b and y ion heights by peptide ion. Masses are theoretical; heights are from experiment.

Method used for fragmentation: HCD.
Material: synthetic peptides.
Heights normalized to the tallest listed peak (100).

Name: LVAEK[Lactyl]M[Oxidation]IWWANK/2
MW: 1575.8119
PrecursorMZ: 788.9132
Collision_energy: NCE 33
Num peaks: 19
147.113 35 y1
213.160 100 b2
261.156 62 y2
284.197 28 b3
332.193 78 y3
409.221 12 y6(2+)
413.239 7 b4
518.272 96 y4
582.797 7 y8(2+)
613.356 7 b5
647.318 22 y9(2+)
704.352 88 y5
760.391 10 b6
817.436 33 y6
873.475 7 b7
964.471 39 y7
1164.587 24 y8
1293.630 16 y9
1364.667 33 y10

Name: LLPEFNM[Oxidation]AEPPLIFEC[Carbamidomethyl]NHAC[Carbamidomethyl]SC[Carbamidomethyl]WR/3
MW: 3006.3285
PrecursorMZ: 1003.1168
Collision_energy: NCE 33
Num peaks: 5
175.119 100 y1
227.175 55 b2
324.228 34 b3
361.198 24 y2
1090.431 87 y8

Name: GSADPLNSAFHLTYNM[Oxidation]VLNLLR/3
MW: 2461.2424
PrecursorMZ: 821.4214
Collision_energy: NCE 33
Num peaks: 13
145.061 59 b2
175.119 100 y1
216.098 32 b3
288.203 27 y2
331.125 31 b4
515.330 32 y4
628.414 73 y5
727.482 39 y6
961.501 63 y16(2+)
1066.570 79 y18(2+)
1252.672 79 y10
1365.756 46 y11
1502.815 30 y12

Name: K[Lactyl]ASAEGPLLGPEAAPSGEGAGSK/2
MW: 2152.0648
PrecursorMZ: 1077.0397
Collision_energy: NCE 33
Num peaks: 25
147.113 6 y1
234.145 2 y2
272.160 21 b2
291.166 4 y3
359.193 21 b3
362.203 5 y4
419.225 17 y5
430.230 6 b4
548.267 3 y6
559.272 6 b5
605.289 13 y7
616.294 6 b6
692.321 5 y8
789.374 100 y9
826.430 5 b8
860.411 29 y10
931.448 16 y11
939.515 6 b9
1060.491 10 y12
1157.543 40 y13
1214.565 96 y14
1327.649 24 y15
1537.786 12 y17
1594.807 17 y18
1723.850 5 y19

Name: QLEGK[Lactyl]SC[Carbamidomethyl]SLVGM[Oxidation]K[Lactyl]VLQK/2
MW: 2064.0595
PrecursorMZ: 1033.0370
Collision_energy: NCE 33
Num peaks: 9
147.113 38 y1
242.150 23 b2
371.193 10 b3
388.255 67 y3
428.214 24 b4
628.330 23 b5
715.362 17 b6
847.944 100 y14(2+)
1790.903 62 b15

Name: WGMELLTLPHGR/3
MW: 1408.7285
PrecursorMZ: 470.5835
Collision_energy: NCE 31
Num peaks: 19
175.119 21 y1
185.103 7 y3(2+)
232.140 9 y2
233.630 33 y4(2+)
244.108 31 b2
290.172 5 y5(2+)
369.199 23 y3
397.238 4 y7(2+)
453.780 2 y8(2+)
466.252 100 y4
504.191 7 b4
518.301 5 y9(2+)
579.336 15 y5
618.316 1 b11(2+)
680.384 43 y6
793.468 24 y7
831.407 1 b7
906.552 4 y8
1035.595 1 y9

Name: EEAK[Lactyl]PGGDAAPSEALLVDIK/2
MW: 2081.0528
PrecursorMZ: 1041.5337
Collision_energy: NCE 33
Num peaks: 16
147.113 15 y1
259.092 20 b2
260.197 15 y2
375.224 11 y3
474.292 7 y4
530.246 14 b4
587.376 11 y5
700.460 7 y6
771.497 10 y7
776.914 16 y16(2+)
876.973 8 y17(2+)
1084.625 66 y10
1155.662 19 y11
1226.699 15 y12
1382.607 8 b14
1552.822 100 y16

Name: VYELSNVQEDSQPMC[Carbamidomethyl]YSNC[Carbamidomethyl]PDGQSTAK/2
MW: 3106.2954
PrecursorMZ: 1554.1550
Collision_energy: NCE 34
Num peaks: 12
263.139 18 b2
392.182 39 b3
406.230 33 y4
591.310 56 y6
803.389 100 y8
805.409 40 b7
963.420 23 y9
1077.463 23 y10
1164.495 28 y11
1327.558 25 y12
1487.589 20 y13
1715.682 52 y15

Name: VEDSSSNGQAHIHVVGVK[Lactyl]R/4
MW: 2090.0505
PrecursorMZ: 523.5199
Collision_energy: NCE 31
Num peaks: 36
175.119 22 y1
229.118 100 b2
266.166 5 y4(2+)
315.700 2 y5(2+)
344.145 15 b3
375.235 10 y2
431.177 4 b4
433.764 15 y7(2+)
474.303 4 y3
490.306 13 y8(2+)
496.279 13 y13(3+)
518.209 1 b5
520.918 1 b15(3+)
525.290 4 y14(3+)
531.325 59 y4
554.301 6 y15(3+)
558.835 21 y9(2+)
583.311 12 y16(3+)
594.354 45 y10(2+)
605.241 3 b6
621.654 1 y17(3+)
630.393 65 y5
658.383 16 y11(2+)
681.805 4 b13(2+)
686.894 63 y12(2+)
729.462 28 y6
731.339 2 b14(2+)
743.916 50 y13(2+)
776.306 1 b8
787.432 63 y14(2+)
830.948 34 y15(2+)
866.521 45 y7
874.464 13 y16(2+)
979.605 10 y8
1116.664 6 y9
1187.701 7 y10

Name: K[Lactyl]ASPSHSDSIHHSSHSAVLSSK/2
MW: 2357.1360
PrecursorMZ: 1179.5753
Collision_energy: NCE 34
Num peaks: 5
147.113 21 y1
272.160 15 b2
359.193 11 b3
456.245 100 b4
543.277 16 b5

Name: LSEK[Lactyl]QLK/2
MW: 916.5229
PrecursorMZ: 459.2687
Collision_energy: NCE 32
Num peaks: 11
147.113 12 y1
201.123 21 b2
260.197 2 y2
294.689 1 y4(2+)
330.166 7 b3
402.727 1 y6(2+)
530.282 6 b4
588.372 23 y4
658.341 3 b5
717.414 40 y5
804.446 100 y6

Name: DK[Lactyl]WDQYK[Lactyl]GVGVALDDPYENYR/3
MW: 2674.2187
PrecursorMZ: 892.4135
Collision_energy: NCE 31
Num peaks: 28
175.119 43 y1
316.150 25 b2
338.182 5 y2
421.196 16 y6(2+)
452.225 12 y3
478.709 7 y7(2+)
502.230 23 b3
554.751 1 b7(2+)
581.268 13 y4
583.262 6 b8(2+)
617.257 2 b4
661.307 6 b10(2+)
744.331 14 y5
784.373 16 y14(2+)
841.384 100 y6
908.378 12 b6
956.411 30 y7
966.455 6 b16(2+)
1071.438 25 y8
1165.516 1 b8
1184.522 4 y9
1255.559 29 y10
1264.584 3 b9
1321.606 11 b10
1411.649 5 y12
1420.674 2 b11
1491.711 2 b12
1567.739 1 y14

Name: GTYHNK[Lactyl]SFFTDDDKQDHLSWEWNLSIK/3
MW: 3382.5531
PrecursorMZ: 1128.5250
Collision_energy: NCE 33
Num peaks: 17
147.113 85 y1
260.197 64 y2
347.229 80 y3
459.199 53 b4
460.313 83 y4
573.242 100 b5
574.356 31 y5
760.435 38 y6
773.358 58 b6
860.390 28 b7
1007.458 19 b8
1075.557 25 y8
1111.493 17 b18(2+)
1115.524 13 y18(2+)
1154.526 13 b9
1162.589 36 y9
1275.673 25 y10